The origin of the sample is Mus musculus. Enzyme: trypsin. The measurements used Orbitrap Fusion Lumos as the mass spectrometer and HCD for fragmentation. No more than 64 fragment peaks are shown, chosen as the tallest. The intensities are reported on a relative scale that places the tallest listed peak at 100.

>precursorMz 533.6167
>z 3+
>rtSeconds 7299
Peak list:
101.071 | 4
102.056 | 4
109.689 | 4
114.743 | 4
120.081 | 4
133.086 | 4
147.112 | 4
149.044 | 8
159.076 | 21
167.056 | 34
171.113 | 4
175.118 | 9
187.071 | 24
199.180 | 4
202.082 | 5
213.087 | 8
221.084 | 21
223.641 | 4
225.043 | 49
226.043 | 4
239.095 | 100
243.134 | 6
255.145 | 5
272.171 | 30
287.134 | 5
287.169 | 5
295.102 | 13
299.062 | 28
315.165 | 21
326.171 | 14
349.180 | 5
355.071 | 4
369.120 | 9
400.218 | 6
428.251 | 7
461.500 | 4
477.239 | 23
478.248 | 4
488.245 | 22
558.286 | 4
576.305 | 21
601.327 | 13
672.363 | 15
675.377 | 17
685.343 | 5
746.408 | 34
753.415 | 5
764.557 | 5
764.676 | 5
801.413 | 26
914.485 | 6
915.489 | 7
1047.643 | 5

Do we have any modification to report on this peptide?
No, there is none to report.

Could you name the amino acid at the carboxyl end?
R, arginine.

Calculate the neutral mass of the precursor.
1597.828 Da, the result of (m/z minus 1.00728) times 3.

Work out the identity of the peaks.
175.118 → y1 +R
272.171 → y2 +P
488.245 → y4 +SE
601.327 → y5 +L
672.363 → y6 +A
801.413 → y7 +E
914.485 → y8 +L
187.071 → b2 +DA
685.343 → b7
255.145 → y2-NH3
159.076 → a2
287.134 → int(SAQ)
400.218 → int(SAQL)
101.071 → immonium Q
102.056 → immonium E

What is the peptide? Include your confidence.
DAVSAQLLEALSEPR
Confidence in the match: 99%
Next best: none in contention
Looks chimeric with: NSLLPDIVAVVQSSR/3 at m/z 533.30, with b2 202.082, b3 315.165, y3 349.180, b4 428.251, y4 477.239, y5 576.305, y6 675.377, y7 746.408